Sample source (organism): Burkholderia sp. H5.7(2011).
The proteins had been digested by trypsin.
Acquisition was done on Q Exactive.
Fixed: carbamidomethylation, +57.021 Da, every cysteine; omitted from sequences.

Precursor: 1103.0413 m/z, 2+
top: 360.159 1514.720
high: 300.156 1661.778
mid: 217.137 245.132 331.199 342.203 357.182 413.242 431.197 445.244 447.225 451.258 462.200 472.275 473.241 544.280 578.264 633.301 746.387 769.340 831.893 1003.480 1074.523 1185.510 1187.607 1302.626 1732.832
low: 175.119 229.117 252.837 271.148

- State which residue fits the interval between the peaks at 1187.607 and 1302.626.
  Spacing 115.019 -> aspartate (D), residue mass 115.027.

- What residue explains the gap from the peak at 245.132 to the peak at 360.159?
  The residue mass of aspartate (D) is 115.027, which matches the gap of 115.027.

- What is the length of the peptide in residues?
  It has 20 residues.

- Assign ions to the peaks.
  y3 +PSK at 331.199 | y4 +N at 445.244 | y6 +GM at 633.301 | y7 +L at 746.387 | y9 +EQ at 1003.480 | y10 +A at 1074.523 | y11 +I at 1187.607 | y12 +D at 1302.626 | y14 +PD at 1514.720 | y15 +F at 1661.778 | y16 +A at 1732.832 | b2 +ML at 245.132 | b3 +D at 360.159 | b4 +L at 473.241 | b5 +A at 544.280 | a2 at 217.137 | int. LD at 229.117 | int. DLA at 300.156 | int. LDL at 342.203 | int. LDLA at 413.242 | int. DLAF at 447.225

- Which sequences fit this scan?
  MLDLAFPDDIAEQLGMNPSK, confident, 99%